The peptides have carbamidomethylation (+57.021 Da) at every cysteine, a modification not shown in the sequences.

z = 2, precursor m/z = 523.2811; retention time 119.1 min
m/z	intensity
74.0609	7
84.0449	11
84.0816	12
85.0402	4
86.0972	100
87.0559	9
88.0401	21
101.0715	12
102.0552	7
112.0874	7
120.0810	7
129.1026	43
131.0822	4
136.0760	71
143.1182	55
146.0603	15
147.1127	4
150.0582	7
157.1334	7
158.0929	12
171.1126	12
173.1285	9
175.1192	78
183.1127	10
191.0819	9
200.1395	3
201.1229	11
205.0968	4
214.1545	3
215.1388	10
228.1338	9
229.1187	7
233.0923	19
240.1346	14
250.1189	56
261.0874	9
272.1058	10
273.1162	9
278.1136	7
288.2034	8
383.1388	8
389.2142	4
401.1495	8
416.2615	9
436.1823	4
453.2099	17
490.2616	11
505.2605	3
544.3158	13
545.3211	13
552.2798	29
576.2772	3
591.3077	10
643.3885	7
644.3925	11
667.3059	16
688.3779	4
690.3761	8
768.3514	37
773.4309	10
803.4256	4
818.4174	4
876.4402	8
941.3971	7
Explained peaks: 175.1192 is y1 | 288.2034 is y2 | 416.2615 is y3 | 544.3158 is y4 | 643.3885 is y5 | 158.0929 is y1-NH3 | 84.0449 is Imm-E-H2O | 86.0972 is Imm-L/I | 101.0715 is Imm-Q | 102.0552 is Imm-E | 112.0874 is Imm-R-NH3
Top hit: SWEVQQIR
Est. probability: 98%
Close rivals: -
Modified residues: none | Elemental formula: C46H72N14O14 | Matched intensity: 28% | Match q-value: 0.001 | From protein: SEC31 homolog B, COPII coat complex component (SEC31B, A0ABI7YRJ4) | Residues: 411-418 | Neutral mass: 1044.548 Da
Further peaks fit a co-eluting peptide: NYTDVYDR/2 at m/z 523.23, with 278.1136 is b2 | 453.2099 is y3 | 552.2798 is y4 | 667.3059 is y5 | 768.3514 is y6

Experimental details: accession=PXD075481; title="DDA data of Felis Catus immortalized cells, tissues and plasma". Taxon: Felis catus. Recorded for this sample: material: brain tissue; health: healthy. Digestion protease: trypsin. The spectra come from Q Exactive HF, and fragmentation was by HCD.